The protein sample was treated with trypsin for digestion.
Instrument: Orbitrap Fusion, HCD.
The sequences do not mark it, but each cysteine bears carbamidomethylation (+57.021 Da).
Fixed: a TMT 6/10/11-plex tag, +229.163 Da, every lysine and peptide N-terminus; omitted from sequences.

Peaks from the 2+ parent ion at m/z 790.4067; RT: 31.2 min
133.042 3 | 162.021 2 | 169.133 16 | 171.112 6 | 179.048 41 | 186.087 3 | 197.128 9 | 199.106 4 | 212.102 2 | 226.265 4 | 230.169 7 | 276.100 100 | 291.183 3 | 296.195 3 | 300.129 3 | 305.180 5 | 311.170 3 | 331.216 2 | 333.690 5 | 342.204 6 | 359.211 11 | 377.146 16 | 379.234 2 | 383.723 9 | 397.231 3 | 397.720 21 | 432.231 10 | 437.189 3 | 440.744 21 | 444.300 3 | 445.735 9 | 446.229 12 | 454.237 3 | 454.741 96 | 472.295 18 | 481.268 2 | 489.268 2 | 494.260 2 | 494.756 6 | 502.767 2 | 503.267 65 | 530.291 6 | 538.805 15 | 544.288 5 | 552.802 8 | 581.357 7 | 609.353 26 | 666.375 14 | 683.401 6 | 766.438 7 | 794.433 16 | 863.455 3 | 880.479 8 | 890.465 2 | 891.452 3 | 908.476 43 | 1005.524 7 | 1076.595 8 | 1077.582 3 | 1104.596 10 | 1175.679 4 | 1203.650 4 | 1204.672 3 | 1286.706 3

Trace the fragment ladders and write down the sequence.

Given a precursor m/z of 790.4067 and a charge of 2+, the neutral mass equals 1578.799 Da.

In the y series, reading runs from the C-terminus and begins at water plus a proton (19.018):
y1 179.048: +160.030 = C(+57.02)
y2 276.100: +97.052 = P
y3 377.146: +101.046 = T
Final y -> MH+: 1202.66 = a gap that this step does not resolve

b series from the N-terminal end, starting value H+ (1.007):
b1 359.211: +358.204 = E with the terminal +229.16
b2 472.295: +113.084 = L/I
b3 609.353: +137.058 = H
b4 666.375: +57.022 = G
b5 794.433: +128.058 = Q
b6 908.476: +114.043 = N
b7 1005.524: +97.048 = P
b8 1104.596: +99.072 = V

Given the precursor mass, the b ion at 1104.596 and the y ion at 377.146 break bonds that are 99.07 apart: V

Result: ELHGQNPVVTPC, 1578.803 Da (calculated). Telling L from I takes more than these masses.

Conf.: 99%
Annotation: 179.05 = y1, 276.10 = y2, 377.15 = y3, 359.21 = b1, 472.30 = b2, 609.35 = b3, 666.38 = b4, 794.43 = b5, 908.48 = b6, 454.74 = b6++, 1005.52 = b7, 503.27 = b7++, 1104.60 = b8, 552.80 = b8++, 890.47 = b6-H2O, 891.45 = b6-NH3, 445.74 = b6-H2O++, 446.23 = b6-NH3++, 494.26 = b7-H2O++, 494.76 = b7-NH3++, 544.29 = b8-NH3++, 1286.71 = b10-H2O, 331.22 = a1, 444.30 = a2, 581.36 = a3, 766.44 = a5, 880.48 = a6, 1076.60 = a8, 169.13 = PV-CO internal, 171.11 = TP-CO internal, 186.09 = GQ internal, 197.13 = PV internal, 199.11 = TP internal, 212.10 = NP internal, 296.20 = PVV internal, 300.13 = GQN internal, 311.17 = NPV internal, 437.19 = HGQN internal, 133.04 = imm. C(cam), 230.17 = intact tag